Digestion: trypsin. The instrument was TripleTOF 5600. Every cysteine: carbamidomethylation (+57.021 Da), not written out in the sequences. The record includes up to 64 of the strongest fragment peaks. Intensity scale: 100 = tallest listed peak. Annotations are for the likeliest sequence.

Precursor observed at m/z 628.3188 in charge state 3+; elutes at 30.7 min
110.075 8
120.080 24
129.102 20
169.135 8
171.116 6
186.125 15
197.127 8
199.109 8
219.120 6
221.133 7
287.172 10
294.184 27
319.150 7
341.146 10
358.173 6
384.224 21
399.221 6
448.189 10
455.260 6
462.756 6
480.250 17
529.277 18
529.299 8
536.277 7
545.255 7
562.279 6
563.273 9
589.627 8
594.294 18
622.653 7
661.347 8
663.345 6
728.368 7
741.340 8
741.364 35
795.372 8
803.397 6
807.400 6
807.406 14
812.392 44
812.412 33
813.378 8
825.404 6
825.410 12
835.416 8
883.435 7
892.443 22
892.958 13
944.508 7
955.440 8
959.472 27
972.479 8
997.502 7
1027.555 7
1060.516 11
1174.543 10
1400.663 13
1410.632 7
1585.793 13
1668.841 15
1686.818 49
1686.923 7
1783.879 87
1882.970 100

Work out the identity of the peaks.
y2 +FK = 294.184, y4 +GE = 480.250, y5 +N = 594.294, y6 +F = 741.364, y7 +A = 812.392, y8 +F = 959.472, y9 +T = 1060.516, y10 +N = 1174.543, y12 +PE = 1400.663, y14 +GK = 1585.793, y15 +T = 1686.818, y16 +P = 1783.879, y16 2+ = 892.443, b2 +VP = 197.127, b9 2+ = 462.756, b10 2+ +F = 536.277, y1-H2O = 129.102, y7-NH3 = 795.372, y15-H2O = 1668.841, y15-NH3 2+ = 835.416, y16-H2O 2+ = 883.435, a2 = 169.135, prec-NH3 3+ = 622.653, internal PT-CO = 171.116, internal GK = 186.125, internal PT = 199.109, internal TGK = 287.172, internal PEN = 341.146, internal PTGK = 384.224, internal FNGE = 448.189, immonium F = 120.080

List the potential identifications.
1. VPTGKPENTFAFNGEFK (0.99)

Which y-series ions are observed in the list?
y2, y4, y5, y6, y7, y8, y9, y10, y12, y14, y15 and y16.